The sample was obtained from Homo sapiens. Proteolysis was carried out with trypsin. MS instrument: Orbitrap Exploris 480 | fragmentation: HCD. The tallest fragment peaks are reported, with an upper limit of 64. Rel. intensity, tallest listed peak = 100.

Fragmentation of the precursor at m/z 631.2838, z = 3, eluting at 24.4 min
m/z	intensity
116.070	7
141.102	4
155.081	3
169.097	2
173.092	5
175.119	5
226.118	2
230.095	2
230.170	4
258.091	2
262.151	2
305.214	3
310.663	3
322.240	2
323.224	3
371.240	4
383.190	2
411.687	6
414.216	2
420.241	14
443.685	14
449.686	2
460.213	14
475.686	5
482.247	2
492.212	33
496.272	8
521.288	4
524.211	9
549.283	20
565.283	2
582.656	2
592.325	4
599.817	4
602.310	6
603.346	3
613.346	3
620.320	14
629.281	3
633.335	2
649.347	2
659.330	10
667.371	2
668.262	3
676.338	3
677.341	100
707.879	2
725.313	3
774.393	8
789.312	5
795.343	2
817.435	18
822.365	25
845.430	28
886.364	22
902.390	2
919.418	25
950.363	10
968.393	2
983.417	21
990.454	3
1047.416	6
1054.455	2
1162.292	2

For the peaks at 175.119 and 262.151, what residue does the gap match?
Spacing 87.032 -> serine (S), residue mass 87.032.

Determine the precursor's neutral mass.
1890.830 Da, i.e. (m/z − 1.00728) × 3.

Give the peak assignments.
y1 at 175.119 | y2 at 262.151 | y7 at 950.363 | y7 2+ at 475.686 | y8 at 1047.416 | y8 2+ at 524.211 | b1 at 420.241 | b2 at 549.283 | b3 at 620.320 | b4 at 677.341 | b5 at 774.393 | b6 at 845.430 | y4-CH4SO at 482.247 | y5-CH4SO at 629.281 | y6-CH4SO at 789.312 | y7-CH4SO at 886.364 | y7-CH4SO 2+ at 443.685 | y8-CH4SO at 983.417 | y8-CH4SO 2+ at 492.212 | y9-CH4SO at 1054.455 | b3-H2O at 602.310 | b4-H2O at 659.330 | a2 at 521.288 | a3 at 592.325 | a4 at 649.347 | a6 at 817.435 | int(PA-CO) at 141.102 | int(GP) at 155.081 | int(PA) at 169.097 | int(AGP) at 226.118 | int(PC[+57.0215]-CO) at 230.095 | int(PC[+57.0215]) at 258.091 | tag ion at 305.214

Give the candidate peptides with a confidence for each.
[+304.2071]-DEAGPAPPC[+57.0215]M[+15.9949]M[+15.9949]HSR
ID confidence: secure, 99%

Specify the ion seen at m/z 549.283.
The peak at m/z 549.283 belongs to b2, i.e. the first 2 residues (DE), charge 1+.

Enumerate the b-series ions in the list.
b1, b2, b3, b4, b5 and b6.

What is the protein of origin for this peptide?
Tubulointerstitial nephritis antigen-like (TINAGL1, Q9GZM7), residues 301 to 314.

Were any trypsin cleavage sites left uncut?
It has none.